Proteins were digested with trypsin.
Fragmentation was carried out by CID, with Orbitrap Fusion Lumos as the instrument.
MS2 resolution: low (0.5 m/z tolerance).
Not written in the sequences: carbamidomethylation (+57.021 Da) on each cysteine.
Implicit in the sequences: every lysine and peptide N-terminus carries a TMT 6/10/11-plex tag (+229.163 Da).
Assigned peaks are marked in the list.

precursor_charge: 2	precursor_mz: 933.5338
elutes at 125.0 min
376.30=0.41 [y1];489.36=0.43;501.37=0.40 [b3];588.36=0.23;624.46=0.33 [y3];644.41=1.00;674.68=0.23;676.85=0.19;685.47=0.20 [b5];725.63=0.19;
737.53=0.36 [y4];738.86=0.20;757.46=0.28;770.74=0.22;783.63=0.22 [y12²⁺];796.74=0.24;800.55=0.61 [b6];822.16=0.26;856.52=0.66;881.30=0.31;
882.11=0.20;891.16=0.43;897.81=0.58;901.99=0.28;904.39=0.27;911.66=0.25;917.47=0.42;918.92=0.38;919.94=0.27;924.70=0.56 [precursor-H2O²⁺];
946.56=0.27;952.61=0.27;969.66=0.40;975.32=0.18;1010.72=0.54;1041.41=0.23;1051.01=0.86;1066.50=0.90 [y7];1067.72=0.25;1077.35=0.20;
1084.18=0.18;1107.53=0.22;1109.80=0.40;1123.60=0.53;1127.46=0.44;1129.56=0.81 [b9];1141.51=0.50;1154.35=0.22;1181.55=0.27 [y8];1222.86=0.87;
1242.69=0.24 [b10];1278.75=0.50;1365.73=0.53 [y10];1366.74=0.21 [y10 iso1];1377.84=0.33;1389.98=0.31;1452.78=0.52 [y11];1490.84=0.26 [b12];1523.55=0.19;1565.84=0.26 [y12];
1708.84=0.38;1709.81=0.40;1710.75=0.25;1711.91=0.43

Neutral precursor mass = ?
It is 1865.053 Da, since (m/z − 1.00728) × 2 gives that value.

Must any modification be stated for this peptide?
None to report.

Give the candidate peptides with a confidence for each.
ALSPSDSLEIFTK, very high, 99%